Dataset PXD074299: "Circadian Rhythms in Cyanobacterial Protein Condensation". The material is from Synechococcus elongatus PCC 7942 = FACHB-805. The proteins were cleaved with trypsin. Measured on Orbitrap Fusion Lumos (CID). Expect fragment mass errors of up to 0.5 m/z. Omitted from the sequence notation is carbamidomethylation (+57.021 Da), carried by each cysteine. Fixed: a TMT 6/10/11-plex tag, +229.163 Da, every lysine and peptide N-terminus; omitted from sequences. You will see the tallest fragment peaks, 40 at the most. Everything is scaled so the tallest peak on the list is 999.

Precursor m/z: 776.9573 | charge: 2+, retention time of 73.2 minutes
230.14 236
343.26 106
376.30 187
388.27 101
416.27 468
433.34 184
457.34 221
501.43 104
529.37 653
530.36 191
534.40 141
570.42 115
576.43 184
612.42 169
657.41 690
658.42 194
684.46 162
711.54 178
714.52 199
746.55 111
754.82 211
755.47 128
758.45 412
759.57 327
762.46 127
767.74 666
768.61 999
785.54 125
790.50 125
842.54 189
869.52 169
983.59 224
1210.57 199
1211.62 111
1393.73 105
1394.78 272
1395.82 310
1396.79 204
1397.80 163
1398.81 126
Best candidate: LNLNTSFTGK (0.99)
PTMs: only the fixed ones | Formula: C64[13C]8H119N15[15N]2O20 | Calculated monoisotopic mass: 1551.9026 Da | Precursor mass error: -1.7 ppm | Explained intensity: 31% | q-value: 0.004 | Precursor neutral mass: 1551.900 Da | Residues the ladder does not order: S6-F7
Identified fragments: 767.74 = precursor-H2O++ | 416.27 = y2-NH3 | 983.59 = y7 | 457.34 = b2 | 1210.57 = y9 | 376.30 = y1 | 433.34 = y2 | 869.52 = y6 | 684.46 = b4 | 534.40 = y3 | 785.54 = b5 | 570.42 = b3 | 1211.62 = y9 M+1 | 343.26 = b1